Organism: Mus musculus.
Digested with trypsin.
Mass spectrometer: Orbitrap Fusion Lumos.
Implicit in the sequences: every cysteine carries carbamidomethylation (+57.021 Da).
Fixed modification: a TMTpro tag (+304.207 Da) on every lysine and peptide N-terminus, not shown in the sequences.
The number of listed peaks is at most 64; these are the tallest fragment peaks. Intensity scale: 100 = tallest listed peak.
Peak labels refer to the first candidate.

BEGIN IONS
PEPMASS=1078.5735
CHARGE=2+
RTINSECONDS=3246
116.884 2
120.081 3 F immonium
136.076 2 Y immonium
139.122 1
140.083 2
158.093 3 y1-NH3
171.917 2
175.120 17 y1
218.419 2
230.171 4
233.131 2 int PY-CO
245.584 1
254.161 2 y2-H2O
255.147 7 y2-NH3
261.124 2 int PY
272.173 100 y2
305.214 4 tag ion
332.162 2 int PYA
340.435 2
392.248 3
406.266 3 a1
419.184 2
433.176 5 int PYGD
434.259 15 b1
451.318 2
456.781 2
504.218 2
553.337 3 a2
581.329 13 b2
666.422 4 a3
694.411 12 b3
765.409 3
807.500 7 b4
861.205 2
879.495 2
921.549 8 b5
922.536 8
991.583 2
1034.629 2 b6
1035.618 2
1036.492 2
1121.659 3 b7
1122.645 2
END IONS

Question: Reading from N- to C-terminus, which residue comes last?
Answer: Arginine (R).

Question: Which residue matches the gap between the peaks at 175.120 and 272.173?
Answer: The match is proline (P): gap 97.053, residue mass 97.053.

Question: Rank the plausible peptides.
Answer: EFILNISPYAPYGDPR (99%)

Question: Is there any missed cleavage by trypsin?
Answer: Zero missed sites.

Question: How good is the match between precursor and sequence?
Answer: Using the theoretical m/z of 1078.5710, one obtains an error of +2.3 ppm.

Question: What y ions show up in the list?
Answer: y1 and y2.